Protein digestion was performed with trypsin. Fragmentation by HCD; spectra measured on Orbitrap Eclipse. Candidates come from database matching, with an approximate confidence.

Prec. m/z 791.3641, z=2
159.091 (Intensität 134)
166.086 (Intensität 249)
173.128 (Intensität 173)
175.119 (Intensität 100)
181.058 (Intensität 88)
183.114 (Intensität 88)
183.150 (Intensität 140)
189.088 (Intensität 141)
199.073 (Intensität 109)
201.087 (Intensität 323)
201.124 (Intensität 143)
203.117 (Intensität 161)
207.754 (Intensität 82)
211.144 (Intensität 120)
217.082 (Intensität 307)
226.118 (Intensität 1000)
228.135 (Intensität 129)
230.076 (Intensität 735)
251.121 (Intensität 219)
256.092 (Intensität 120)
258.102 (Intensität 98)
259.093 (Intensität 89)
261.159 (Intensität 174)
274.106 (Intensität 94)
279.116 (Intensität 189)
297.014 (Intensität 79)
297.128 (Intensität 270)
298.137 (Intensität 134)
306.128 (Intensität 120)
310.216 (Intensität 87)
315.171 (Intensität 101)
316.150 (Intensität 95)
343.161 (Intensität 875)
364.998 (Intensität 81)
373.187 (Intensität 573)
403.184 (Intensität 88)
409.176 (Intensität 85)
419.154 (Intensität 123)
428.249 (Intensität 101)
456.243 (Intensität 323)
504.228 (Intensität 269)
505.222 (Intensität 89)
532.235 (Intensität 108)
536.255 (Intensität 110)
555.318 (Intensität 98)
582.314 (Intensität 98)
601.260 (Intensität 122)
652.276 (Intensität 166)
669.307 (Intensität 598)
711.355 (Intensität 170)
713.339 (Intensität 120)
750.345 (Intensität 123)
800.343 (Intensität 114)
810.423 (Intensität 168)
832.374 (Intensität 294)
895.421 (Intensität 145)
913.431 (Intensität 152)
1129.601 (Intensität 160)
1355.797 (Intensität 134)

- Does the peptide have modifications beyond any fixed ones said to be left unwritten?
  No modification to report.

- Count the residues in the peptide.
  Residues: 13.

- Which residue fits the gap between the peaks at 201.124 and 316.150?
  The gap amounts to 115.026; the matching residue is aspartate (D) at residue mass 115.027.

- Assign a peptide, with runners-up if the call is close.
  LSDSFSLYPQFMF (firm)

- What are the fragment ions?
  669.307 y5, 373.187 internal PQF, 832.374 y6, 297.128 y2, 504.228 internal PQFM, 166.086 y1, 279.116 y2-H2O, 173.128 a2, 652.276 y5-NH3, 913.431 b8, 895.421 b8-H2O, 201.124 b2, 298.137 b3-H2O, 536.255 internal YPQF, 316.150 b3, 183.114 b2-H2O, 403.184 b4

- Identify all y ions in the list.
  y1, y2, y5 and y6.

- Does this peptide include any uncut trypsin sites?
  No site was missed.